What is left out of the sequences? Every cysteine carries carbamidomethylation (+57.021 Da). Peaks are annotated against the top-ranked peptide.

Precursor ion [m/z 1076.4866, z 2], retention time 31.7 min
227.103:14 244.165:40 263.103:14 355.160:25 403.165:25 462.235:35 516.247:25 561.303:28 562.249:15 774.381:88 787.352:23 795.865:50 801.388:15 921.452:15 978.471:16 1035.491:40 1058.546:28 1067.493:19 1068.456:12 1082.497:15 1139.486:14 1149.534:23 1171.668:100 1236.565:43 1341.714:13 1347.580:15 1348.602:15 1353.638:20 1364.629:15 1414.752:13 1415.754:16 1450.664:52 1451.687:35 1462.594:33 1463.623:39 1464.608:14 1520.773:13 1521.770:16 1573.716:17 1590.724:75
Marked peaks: y2 +PK (244.165), y7 (774.381), y8 +F (921.452), y9 +G (978.471), y10 +G (1035.491), y11 +N (1149.534), y12 +S (1236.565), y13 +Q (1364.629), y15 +PE (1590.724), y15^2+ (795.865), b2 +FD (263.103), b5 +LGE (562.249), y15-17^2+ (787.352), prec-18^2+ (1067.493), int(EP) (227.103), int(PEQ) (355.160)
Candidate: FDLGEPEQSNGGFPCTTAPK
Estimated confidence: 99%
Bonds covered: 10 of 19; Protein: Endophilin-A2 (SH3GL1, Q99961); Precursor neutral mass: 2150.959 Da

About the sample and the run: The specimen is from Homo sapiens. The sample: run type: fraction series; strain: Hep3B; material: cells; health: hepatocellular carcinoma; method: Q Exactive, data-dependent LC-MS/MS; fraction: fraction 2. The peptide ions were fragmented by HCD.